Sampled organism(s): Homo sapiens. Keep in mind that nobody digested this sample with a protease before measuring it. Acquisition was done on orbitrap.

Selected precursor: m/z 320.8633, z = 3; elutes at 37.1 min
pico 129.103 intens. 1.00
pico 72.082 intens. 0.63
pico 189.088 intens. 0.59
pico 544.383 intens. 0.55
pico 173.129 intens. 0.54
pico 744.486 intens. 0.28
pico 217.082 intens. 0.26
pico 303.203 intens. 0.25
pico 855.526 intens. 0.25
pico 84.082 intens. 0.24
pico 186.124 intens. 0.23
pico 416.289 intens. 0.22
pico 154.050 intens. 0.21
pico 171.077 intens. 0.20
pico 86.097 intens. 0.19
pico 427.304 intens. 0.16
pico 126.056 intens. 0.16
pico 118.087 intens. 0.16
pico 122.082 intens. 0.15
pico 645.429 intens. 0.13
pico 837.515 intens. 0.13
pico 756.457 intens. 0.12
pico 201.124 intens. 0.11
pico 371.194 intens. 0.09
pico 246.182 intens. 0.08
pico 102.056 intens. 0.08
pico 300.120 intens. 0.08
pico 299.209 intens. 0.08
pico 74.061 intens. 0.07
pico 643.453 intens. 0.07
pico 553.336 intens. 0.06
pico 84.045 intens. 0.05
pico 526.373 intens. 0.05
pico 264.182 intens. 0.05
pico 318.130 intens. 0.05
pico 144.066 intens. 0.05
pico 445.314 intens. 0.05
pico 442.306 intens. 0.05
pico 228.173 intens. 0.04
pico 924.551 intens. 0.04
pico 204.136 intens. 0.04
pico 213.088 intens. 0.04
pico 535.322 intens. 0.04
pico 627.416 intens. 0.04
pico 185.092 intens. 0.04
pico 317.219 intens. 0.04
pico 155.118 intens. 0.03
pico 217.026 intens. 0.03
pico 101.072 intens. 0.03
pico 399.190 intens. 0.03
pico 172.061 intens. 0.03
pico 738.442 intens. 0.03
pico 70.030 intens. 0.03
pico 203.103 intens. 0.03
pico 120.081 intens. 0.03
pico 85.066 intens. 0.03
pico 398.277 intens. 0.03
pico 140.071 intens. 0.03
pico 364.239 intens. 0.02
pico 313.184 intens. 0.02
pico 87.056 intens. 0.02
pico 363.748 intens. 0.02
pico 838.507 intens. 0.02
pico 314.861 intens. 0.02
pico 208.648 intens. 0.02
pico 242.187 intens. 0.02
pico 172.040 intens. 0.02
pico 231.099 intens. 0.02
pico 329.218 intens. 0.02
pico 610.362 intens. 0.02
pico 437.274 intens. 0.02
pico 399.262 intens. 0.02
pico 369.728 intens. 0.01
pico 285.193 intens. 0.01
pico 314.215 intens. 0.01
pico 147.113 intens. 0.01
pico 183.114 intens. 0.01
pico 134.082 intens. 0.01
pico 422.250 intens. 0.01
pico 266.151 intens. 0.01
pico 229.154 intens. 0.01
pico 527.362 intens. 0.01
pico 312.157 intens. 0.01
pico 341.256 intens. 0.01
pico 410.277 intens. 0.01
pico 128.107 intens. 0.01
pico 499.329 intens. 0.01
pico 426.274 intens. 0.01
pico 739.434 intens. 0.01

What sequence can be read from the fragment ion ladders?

With m/z 320.8633 and charge 3+, the precursor has a neutral mass of 959.568 Da.

y ions in order from the C-terminus, measured from water plus a proton (19.018):
y1 118.087: +99.069 = V
y2 246.182: +128.095 = K
y3 303.203: +57.021 = G
y4 416.289: +113.086 = L/I
y5 544.383: +128.094 = K
y6 643.453: +99.070 = V
The whole peptide (MH+) lies 317.12 above the last y ion, matching a gap, perhaps M + W

In the b series, reading runs from the N-terminus and begins at a proton (1.007):
b2 217.082: +216.075 = a gap, perhaps C + L/I, or D + T, or E + S
b3 318.130: +101.048 = T

From these steps alone: <gap 216.075>TVKLGKV. Mass does not tell L from I, so L stands for either.

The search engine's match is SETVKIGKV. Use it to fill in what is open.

216.075: SE, 216.075 by calculation
The whole peptide comes to 959.565 Da, against 959.568 measured.

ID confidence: 0.99
Matched peaks:
72.082,immonium V
189.088,a2
544.383,y5
173.129,int. TV-CO
217.082,b2
303.203,y3
855.526,y8-H2O
84.082,immonium K-NH3
186.124,int. GK
416.289,y4
86.097,immonium L/I
427.304,int. KIGK
118.087,y1
201.124,int. TV
246.182,y2
102.056,immonium E
300.120,b3-H2O
299.209,int. KIG
74.061,immonium T
643.453,y6
84.045,immonium E-H2O
264.182,y5-NH3^2
318.130,b3
442.306,int. TVKI
228.173,y2-H2O
213.088,int. ET-H2O
399.190,b4-H2O
203.103,int. ET-CO
398.277,y4-H2O
364.239,y7-NH3^2
363.748,y7-H2O^2
314.861,precursor-H2O^3
208.648,y4^2
242.187,int. KI
231.099,int. ET
329.218,int. TVK
437.274,y8^2
399.262,y4-NH3
285.193,y3-H2O
183.114,int. TV-H2O
422.250,b8^2
229.154,y2-NH3
527.362,y5-NH3
341.256,int. VKI